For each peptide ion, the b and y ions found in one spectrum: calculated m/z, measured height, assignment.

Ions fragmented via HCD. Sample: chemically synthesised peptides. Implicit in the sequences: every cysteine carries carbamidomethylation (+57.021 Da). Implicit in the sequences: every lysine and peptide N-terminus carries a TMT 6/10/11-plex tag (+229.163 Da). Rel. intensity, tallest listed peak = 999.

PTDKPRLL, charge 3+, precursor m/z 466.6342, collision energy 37
[428.30, 999] = y5^2
[450.78, 839] = b4^2
[543.30, 709] = b3
[498.34, 160] = y4
[132.10, 90] = y1
[536.34, 60] = y7^2
[245.19, 50] = y2
[499.31, 50] = b5^2
[485.82, 40] = y6^2
[1071.67, 40] = y7
[401.29, 30] = y3
[855.60, 20] = y5

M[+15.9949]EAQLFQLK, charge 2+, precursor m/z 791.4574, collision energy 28
[376.28, 999] = y1
[764.49, 679] = y4
[489.36, 519] = y2
[617.42, 450] = y3
[377.21, 330] = b1
[506.25, 310] = b2
[818.43, 310] = b5
[877.57, 290] = y5
[1076.67, 290] = y7
[705.34, 250] = b4
[577.29, 220] = b3
[1206.64, 200] = b8
[1205.71, 180] = y8
[1005.63, 160] = y6
[1093.55, 150] = b7
[965.50, 120] = b6

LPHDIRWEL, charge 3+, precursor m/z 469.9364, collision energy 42
[343.25, 999] = b1
[440.31, 170] = b2
[346.70, 160] = b4^2
[716.41, 160] = y5
[603.32, 130] = y4
[831.44, 110] = y6
[289.19, 80] = b3^2
[692.39, 40] = b4
[132.10, 30] = y1
[481.29, 30] = b6^2
[484.75, 20] = y7^2
[577.37, 20] = b3
[968.49, 20] = y7
[403.24, 10] = b5^2

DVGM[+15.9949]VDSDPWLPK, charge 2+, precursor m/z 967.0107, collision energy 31
[473.33, 999] = y2
[869.54, 609] = y5
[1064.48, 420] = b8
[586.41, 130] = y3
[345.20, 100] = b1
[1460.69, 100] = b11
[376.28, 90] = y1
[862.42, 90] = b6
[444.27, 80] = b2
[1071.60, 80] = y7
[1347.61, 50] = b10
[648.32, 40] = b4
[501.29, 30] = b3
[747.39, 30] = b5
[1186.63, 30] = y8
[772.49, 20] = y4
[949.45, 20] = b7
[984.57, 20] = y6
[1432.73, 20] = y10
[1489.76, 10] = y11

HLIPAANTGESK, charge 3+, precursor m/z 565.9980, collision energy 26
[593.40, 999] = b3
[649.37, 669] = y4
[463.31, 500] = y2
[552.30, 270] = y9^2
[832.52, 260] = b6
[524.31, 210] = b8^2
[592.35, 210] = y3
[473.79, 190] = b7^2
[381.25, 180] = b5^2
[376.28, 170] = y1
[480.31, 160] = b2
[750.42, 160] = y5
[761.49, 130] = b5
[416.77, 120] = b6^2
[864.46, 110] = y6
[946.57, 110] = b7
[345.73, 60] = b4^2
[617.34, 60] = b10^2
[297.20, 50] = b3^2
[375.71, 50] = y5^2
[608.84, 40] = y10^2
[935.50, 40] = y7
[432.73, 30] = y6^2
[468.25, 30] = y7^2

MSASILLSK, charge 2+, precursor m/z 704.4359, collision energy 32
[376.28, 999] = y1
[689.48, 490] = y4
[463.31, 470] = y2
[832.48, 390] = b6
[719.40, 380] = b5
[576.39, 370] = y3
[361.21, 360] = b1
[606.31, 360] = b4
[1047.66, 290] = y8
[889.59, 250] = y6
[448.24, 210] = b2
[519.28, 200] = b3
[945.56, 190] = b7
[1032.60, 190] = b8
[960.63, 120] = y7
[802.56, 90] = y5

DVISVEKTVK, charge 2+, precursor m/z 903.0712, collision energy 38
[376.28, 999] = y1
[345.20, 490] = b1
[444.27, 450] = b2
[557.35, 290] = b3
[576.39, 270] = y3
[644.38, 220] = b4
[1248.79, 220] = y7
[872.49, 210] = b6
[933.65, 200] = y4
[1062.69, 200] = y5
[730.98, 170] = y9^2
[1361.88, 110] = y8
[665.90, 100] = b8^2
[715.44, 100] = b9^2
[1229.75, 100] = b7
[681.44, 90] = y8^2

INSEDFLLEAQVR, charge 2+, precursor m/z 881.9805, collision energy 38
[788.40, 999] = b5
[175.12, 979] = y1
[473.28, 929] = y4
[975.56, 819] = y8
[343.25, 809] = b1
[935.47, 639] = b6
[1048.55, 569] = b7
[457.30, 390] = b2
[1420.71, 320] = y12
[673.37, 210] = b4
[1161.64, 200] = b8
[544.33, 170] = b3
[1306.66, 170] = y11
[602.33, 160] = y5
[715.41, 160] = y6
[1090.59, 160] = y9
[274.19, 140] = y2
[1290.68, 140] = b9
[402.25, 130] = y3
[828.49, 120] = y7
[1219.63, 70] = y10
[1361.71, 70] = b10
[1588.84, 70] = b12
[1489.77, 30] = b11

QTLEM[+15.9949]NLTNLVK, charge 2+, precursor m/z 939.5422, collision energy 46
[358.23, 999] = b1
[459.28, 839] = b2
[376.28, 789] = y1
[701.40, 659] = b4
[572.36, 490] = b3
[475.34, 340] = y2
[588.43, 150] = y3
[702.47, 120] = y4
[803.52, 90] = y5
[848.44, 30] = b5
[916.60, 30] = y6
[962.48, 30] = b6
[1030.65, 20] = y7

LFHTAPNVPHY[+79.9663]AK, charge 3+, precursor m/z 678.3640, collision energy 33
[462.73, 999] = y5^2
[924.45, 270] = y5
[505.78, 200] = b7^2
[617.81, 200] = y8^2
[799.47, 200] = b5
[672.37, 170] = b10^2
[414.20, 160] = y4^2
[555.32, 150] = b8^2
[690.34, 150] = y3
[376.28, 140] = y1
[1109.63, 120] = b8
[447.31, 90] = y2
[728.43, 90] = b4
[512.26, 70] = y6^2
[1010.56, 70] = b7
[343.25, 60] = b1
[627.38, 60] = b3
[827.40, 60] = y4
[400.24, 50] = b5^2
[490.32, 50] = b2
[653.33, 30] = y9^2
[703.86, 30] = y10^2
[314.19, 20] = b3^2
[364.72, 20] = b4^2
[603.85, 20] = b9^2
[772.38, 20] = y11^2
[793.89, 20] = b11^2
[845.92, 20] = y12^2
[1234.62, 20] = y8
[448.76, 10] = b6^2
[829.41, 10] = b12^2

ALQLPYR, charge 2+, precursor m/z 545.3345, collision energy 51
[542.35, 999] = b3
[414.29, 939] = b2
[301.21, 889] = b1
[175.12, 879] = y1
[435.24, 210] = y3
[655.43, 100] = b4
[548.32, 50] = y4
[338.18, 30] = y2
[676.38, 30] = y5
[789.46, 30] = y6

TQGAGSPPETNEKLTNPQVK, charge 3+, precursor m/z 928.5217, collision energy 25
[1042.55, 999] = b16^2
[700.46, 856] = y4
[1027.09, 856] = y14^2
[731.39, 714] = b6
[935.01, 571] = b14^2
[376.28, 428] = y1
[693.45, 428] = y8^2
[865.51, 428] = y11^2
[878.47, 428] = b13^2
[915.55, 428] = y6
[985.53, 428] = b15^2
[1204.64, 428] = b19^2
[331.22, 285] = b1
[459.28, 285] = b2
[1054.54, 285] = b9
[1099.12, 285] = y16^2
[1163.14, 285] = y18^2
[1227.17, 285] = y19^2
[587.34, 143] = b4
[814.50, 143] = y5
[1155.11, 143] = b18^2
[1398.67, 143] = b12

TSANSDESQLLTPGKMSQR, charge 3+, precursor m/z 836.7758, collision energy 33
[1032.58, 999] = y7
[516.79, 749] = y7^2
[805.39, 749] = b6
[852.47, 500] = y13^2
[934.43, 500] = b7
[1133.63, 500] = y8
[175.12, 250] = y1
[567.32, 250] = y8^2
[623.86, 250] = y9^2
[787.95, 250] = y12^2
[1149.52, 250] = b9
[1246.71, 250] = y9